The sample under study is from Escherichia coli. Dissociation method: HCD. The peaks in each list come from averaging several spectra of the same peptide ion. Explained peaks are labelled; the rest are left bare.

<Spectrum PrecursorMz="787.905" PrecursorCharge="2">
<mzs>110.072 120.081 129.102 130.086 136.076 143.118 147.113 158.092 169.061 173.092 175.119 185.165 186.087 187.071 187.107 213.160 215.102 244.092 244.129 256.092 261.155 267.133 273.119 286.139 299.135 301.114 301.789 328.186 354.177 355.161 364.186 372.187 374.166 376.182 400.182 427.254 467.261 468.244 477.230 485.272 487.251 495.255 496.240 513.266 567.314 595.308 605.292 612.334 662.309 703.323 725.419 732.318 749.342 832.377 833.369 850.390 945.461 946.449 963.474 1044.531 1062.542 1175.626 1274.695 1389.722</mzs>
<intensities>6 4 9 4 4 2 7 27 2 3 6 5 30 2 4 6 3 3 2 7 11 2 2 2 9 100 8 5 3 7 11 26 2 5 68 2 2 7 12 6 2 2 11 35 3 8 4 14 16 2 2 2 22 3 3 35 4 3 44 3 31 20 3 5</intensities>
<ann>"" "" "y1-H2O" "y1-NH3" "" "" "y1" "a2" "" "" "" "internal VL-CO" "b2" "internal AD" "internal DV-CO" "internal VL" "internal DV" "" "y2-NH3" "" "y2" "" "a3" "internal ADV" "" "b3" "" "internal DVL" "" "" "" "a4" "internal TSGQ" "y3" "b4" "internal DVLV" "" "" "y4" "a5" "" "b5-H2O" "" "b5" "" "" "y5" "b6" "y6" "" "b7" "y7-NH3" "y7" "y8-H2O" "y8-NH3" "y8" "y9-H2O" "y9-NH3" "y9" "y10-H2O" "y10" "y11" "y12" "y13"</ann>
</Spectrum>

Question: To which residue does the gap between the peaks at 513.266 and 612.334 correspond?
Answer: The gap is 99.068, which matches valine (V), residue mass 99.068.

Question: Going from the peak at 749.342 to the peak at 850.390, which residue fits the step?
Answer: The distance between the peaks is 101.048, which fits the residue mass of threonine (T), 101.048.

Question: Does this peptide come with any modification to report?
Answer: Yes, the peptide is modified: carbamidomethylation on the N-terminus.

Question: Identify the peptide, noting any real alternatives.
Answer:
- [Carbamidomethyl]-GADVLVLTSGQTDNK - very strong

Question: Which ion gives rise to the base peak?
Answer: The ion observed at m/z 301.114 is b3. It represents the first 3 residues (GAD), charge 1+.

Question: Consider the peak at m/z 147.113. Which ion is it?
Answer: The peak at m/z 147.113 is assigned to y1, which represents the last residue (K), charge 1+.

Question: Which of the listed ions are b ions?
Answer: b2, b3, b4, b5, b6 and b7.